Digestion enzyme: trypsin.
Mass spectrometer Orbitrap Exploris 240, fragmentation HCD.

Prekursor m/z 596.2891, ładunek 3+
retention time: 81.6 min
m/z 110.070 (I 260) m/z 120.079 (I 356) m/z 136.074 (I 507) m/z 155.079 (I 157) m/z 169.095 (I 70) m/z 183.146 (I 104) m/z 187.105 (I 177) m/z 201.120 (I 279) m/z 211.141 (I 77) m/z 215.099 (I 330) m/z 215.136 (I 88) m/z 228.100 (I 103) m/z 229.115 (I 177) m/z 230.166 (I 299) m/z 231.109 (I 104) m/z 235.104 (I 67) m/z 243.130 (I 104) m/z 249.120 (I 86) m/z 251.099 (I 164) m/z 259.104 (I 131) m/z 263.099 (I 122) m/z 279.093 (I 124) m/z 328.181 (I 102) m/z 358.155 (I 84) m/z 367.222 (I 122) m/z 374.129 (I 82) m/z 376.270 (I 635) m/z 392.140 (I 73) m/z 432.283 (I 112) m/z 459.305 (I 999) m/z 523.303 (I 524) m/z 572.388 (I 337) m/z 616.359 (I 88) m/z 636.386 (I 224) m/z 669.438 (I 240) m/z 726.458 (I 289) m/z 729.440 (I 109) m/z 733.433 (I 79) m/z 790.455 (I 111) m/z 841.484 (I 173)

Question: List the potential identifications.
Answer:
* VDIEFDYDGPLM[+15.9949]K[+229.1629], probability 0.99

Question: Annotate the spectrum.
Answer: 120.079: imm F; 136.074: imm Y; 187.105: a2; 215.099: b2; 230.166: intact tag; 328.181: b3; 358.155: int. DIE; 367.222: y4^2; 374.129: int. EFD-H2O; 376.270: y1; 392.140: int. EFD; 459.305: y2-CH4SO; 523.303: y2; 572.388: y3-CH4SO; 636.386: y3; 669.438: y4-CH4SO; 726.458: y5-CH4SO; 733.433: y4; 790.455: y5; 841.484: y6-CH4SO